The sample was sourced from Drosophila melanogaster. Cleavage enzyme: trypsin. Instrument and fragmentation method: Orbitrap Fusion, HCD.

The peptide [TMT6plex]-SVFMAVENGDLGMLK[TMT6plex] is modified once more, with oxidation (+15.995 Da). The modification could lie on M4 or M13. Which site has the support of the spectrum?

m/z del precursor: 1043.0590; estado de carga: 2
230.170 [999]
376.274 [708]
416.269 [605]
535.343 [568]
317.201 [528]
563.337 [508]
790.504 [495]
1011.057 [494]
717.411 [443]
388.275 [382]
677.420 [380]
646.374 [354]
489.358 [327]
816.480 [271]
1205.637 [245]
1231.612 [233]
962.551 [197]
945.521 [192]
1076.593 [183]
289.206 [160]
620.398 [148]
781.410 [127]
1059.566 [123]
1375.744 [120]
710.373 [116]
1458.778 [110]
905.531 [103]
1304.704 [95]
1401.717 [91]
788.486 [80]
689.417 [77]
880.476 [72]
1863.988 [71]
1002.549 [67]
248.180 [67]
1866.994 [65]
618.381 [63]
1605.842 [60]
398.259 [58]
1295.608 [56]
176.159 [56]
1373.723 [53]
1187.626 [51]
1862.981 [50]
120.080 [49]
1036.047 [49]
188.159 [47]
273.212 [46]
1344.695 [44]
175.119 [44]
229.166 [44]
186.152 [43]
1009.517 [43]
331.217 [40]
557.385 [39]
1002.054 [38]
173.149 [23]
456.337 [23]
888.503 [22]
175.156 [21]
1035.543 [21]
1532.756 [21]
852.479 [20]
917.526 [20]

Evidence: y4 at 677.420, y5 at 790.504 and y9 at 1205.637. Fits M4. Does not fit M13. Answer: M4 ([TMT6plex]-SVFM[Oxidation]AVENGDLGMLK[TMT6plex]).

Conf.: secure
What each peak is:
* 120.08 = imm(F)
* 230.17 = tag ion
* 289.21 = a1
* 317.20 = b1
* 376.27 = y1
* 388.28 = a2
* 398.26 = b2-H2O
* 416.27 = b2
* 489.36 = y2
* 535.34 = a3
* 563.34 = b3
* 620.40 = y3
* 646.37 = b4-CH4SO
* 677.42 = y4
* 710.37 = b4
* 717.41 = b5-CH4SO
* 781.41 = b5
* 790.50 = y5
* 816.48 = b6-CH4SO
* 852.48 = a6
* 880.48 = b6
* 888.50 = y6-NH3
* 905.53 = y6
* 945.52 = y7-NH3
* 962.55 = y7
* 1009.52 = b7
* 1011.06 = precursor-CH4SO++
* 1059.57 = y8-NH3
* 1076.59 = y8
* 1187.63 = y9-H2O
* 1205.64 = y9
* 1231.61 = b10-CH4SO
* 1295.61 = b10
* 1304.70 = y10
* 1344.70 = b11-CH4SO
* 1375.74 = y11
* 1401.72 = b12-CH4SO
* 1458.78 = y12-CH4SO
* 1532.76 = b13-CH4SO
* 1605.84 = y13-CH4SO